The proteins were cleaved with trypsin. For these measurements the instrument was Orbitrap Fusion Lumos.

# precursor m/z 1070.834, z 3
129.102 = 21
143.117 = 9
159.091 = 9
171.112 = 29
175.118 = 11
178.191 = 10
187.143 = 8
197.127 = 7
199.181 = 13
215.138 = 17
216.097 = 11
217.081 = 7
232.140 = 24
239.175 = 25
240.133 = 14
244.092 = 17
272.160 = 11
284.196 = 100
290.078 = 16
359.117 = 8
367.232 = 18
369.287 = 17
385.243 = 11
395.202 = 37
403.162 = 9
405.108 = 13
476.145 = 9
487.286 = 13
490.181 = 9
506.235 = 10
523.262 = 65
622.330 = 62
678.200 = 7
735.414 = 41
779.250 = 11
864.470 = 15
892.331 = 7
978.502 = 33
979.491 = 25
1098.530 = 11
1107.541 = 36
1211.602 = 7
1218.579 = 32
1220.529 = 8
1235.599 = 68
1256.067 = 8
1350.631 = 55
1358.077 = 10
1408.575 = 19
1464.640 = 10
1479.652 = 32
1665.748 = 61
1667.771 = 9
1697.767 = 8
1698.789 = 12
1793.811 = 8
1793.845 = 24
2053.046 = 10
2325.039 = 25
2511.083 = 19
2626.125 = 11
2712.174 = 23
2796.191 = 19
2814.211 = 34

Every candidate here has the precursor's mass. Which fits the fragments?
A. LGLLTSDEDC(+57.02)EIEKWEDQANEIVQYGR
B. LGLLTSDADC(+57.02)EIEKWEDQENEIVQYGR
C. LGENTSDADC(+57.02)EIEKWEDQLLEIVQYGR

Pick B, LGLLTSDADC(+57.02)EIEKWEDQENEIVQYGR.

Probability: 0.99
Assigned peaks: a2 (143.117), Imm-W (159.091), b2 (171.112), y1 (175.118), LT-28 internal (187.143), LT-18 internal (197.127), LT internal (215.138), DQ-28 internal (216.097), y2 (232.140), DQ internal (244.092), b3 (284.196), C(+57.02)E internal (290.078), GLLT internal (385.243), y3 (395.202), C(+57.02)EI internal (403.162), DC(+57.02)E internal (405.108), ADC(+57.02)E internal (476.145), y4-17 (506.235), y4 (523.262), y5 (622.330), y6 (735.414), y8 (978.502), y9 (1107.541), y10-17 (1218.579), y19^2+ (1220.529), y10 (1235.599), y20^2+ (1256.067), y11 (1350.631), y12 (1479.652), y13 (1665.748), y14 (1793.845), y18 (2325.039), y20 (2511.083), y21 (2626.125), y23-18 (2796.191), y23 (2814.211)